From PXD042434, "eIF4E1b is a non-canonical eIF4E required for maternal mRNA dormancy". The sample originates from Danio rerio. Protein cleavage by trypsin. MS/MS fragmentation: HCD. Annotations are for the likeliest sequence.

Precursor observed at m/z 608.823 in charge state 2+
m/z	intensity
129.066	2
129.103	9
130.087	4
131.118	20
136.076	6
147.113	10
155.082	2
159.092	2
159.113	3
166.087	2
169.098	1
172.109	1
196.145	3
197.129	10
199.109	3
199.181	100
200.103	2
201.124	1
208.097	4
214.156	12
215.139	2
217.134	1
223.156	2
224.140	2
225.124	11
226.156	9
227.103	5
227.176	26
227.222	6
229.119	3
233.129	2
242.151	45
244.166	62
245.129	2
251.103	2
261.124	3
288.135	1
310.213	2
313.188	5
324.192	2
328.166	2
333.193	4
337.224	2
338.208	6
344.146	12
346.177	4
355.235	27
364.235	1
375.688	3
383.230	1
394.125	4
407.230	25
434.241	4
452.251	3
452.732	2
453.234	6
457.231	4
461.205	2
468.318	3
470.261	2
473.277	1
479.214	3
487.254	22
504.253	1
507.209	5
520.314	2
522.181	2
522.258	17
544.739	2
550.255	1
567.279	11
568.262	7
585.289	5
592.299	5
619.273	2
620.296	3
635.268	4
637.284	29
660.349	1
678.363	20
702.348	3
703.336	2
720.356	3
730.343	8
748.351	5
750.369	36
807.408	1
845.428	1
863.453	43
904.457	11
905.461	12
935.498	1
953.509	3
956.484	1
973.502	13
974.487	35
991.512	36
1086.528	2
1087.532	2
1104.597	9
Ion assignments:
- 147.113: y1
- 333.193: y2
- 434.241: y3
- 678.363: y5
- 807.408: y6
- 904.457: y7
- 452.732: y7^2
- 242.151: b2
- 313.188: b3
- 129.103: y1-H2O
- 130.087: y1-NH3
- 660.349: y5-H2O
- 1086.528: y9-NH3
- 224.140: b2-H2O
- 225.124: b2-NH3
- 522.258: b5-NH3
- 214.156: a2
- 159.092: imm. W
- 905.461: y7 isotope
- 1087.532: y9-NH3 isotope
Proposed sequence: LQAPEPFTWK
How sure: very strong, 99%
Runners-up: nothing close
Chemical formula: C59H85N13O15; Calculated monoisotopic mass: 1215.6288 Da; Intensity explained: 20%; Observed mass: 1215.631 Da; Termini: one end was not made by the enzyme